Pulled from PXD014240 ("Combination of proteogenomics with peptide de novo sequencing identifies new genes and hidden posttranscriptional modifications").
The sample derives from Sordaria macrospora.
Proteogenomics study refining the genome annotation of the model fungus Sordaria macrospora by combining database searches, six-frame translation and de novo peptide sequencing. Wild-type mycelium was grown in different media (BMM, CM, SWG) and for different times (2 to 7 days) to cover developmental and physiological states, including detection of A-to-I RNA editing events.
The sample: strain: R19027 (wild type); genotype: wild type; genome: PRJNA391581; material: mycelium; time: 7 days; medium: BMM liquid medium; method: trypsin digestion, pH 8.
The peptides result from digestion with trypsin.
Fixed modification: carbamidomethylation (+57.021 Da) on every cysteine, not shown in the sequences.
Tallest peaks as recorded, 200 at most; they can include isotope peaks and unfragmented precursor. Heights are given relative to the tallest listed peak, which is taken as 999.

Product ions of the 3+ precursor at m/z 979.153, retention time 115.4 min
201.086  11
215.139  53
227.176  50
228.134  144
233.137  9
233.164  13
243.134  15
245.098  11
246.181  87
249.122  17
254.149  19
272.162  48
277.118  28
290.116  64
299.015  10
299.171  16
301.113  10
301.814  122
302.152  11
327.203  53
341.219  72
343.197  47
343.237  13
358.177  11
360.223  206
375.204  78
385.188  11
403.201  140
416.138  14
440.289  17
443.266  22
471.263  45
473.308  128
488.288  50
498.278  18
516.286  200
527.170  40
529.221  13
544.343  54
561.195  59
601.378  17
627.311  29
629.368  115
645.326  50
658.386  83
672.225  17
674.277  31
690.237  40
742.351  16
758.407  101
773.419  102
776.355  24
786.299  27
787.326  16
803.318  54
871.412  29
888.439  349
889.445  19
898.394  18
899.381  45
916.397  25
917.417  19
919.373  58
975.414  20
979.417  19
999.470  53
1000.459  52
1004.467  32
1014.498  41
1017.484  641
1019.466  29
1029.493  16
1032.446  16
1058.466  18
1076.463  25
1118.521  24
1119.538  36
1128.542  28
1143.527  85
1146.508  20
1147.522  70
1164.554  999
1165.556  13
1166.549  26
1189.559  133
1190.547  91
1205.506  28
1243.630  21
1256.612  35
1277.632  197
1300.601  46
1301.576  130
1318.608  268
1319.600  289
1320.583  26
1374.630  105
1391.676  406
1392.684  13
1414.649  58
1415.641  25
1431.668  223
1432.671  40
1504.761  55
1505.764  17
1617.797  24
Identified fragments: 246.181 y2 +VK | 360.223 y3 +N | 473.308 y4 +L | 544.343 y5 +A | 658.386 y6 +N | 773.419 y7 +D | 888.439 y8 +D | 1017.484 y9 +E | 1164.554 y10 +F | 1277.632 y11 +L | 1391.676 y12 +N | 1504.761 y13 +I | 215.139 b2 +IT | 272.162 b3 +G | 403.201 b4 +M | 516.286 b5 +L | 629.368 b6 +L | 758.407 b7 +E | 1004.467 b9 +MD | 1118.521 b10 +N | 1189.559 b11 +A | 1318.608 b12 +E | 1431.668 b13 +L | 343.197 y3-NH3 | 871.412 y8-NH3 | 999.470 y9-H2O | 1000.459 y9-NH3 | 1147.522 y10-NH3 | 254.149 b3-H2O | 385.188 b4-H2O | 498.278 b5-H2O | 1300.601 b12-H2O | 1301.576 b12-NH3 | 1414.649 b13-NH3 | 375.204 a4 | 488.288 a5 | 601.378 a6 | 201.086 internal AE | 227.176 internal LL | 228.134 internal IN | 243.134 internal LE | 249.122 internal FE-CO | 277.118 internal FE | 290.116 internal TGM | 299.171 internal NAL | 301.113 internal DNA | 302.152 internal GML | 327.203 internal LNV | 341.219 internal LIN | 416.138 internal DDNA | 889.445 y8 iso1 | 1165.556 y10 iso1 | 1319.600 b12 iso1 | 1392.684 y12 iso1 | 1415.641 b13-NH3 iso1 | 1432.671 b13 iso1 | 1505.764 y13 iso1
Peptide matches: {"ITGMLLEMDNAELINLFEDDNALNVK": "99%"}
Molecular formula: C127H207N31O44S2
Intensity explained: 80%
Bond coverage: 22 of 25
Protein: Polyadenylate-binding protein (SMACR_03445, A0A8S8ZXM2)
Species: Sordaria macrospora
Measured neutral mass: 2934.437 Da
Residues whose order the peaks leave open: I1-T2, M8-D9, V25-K26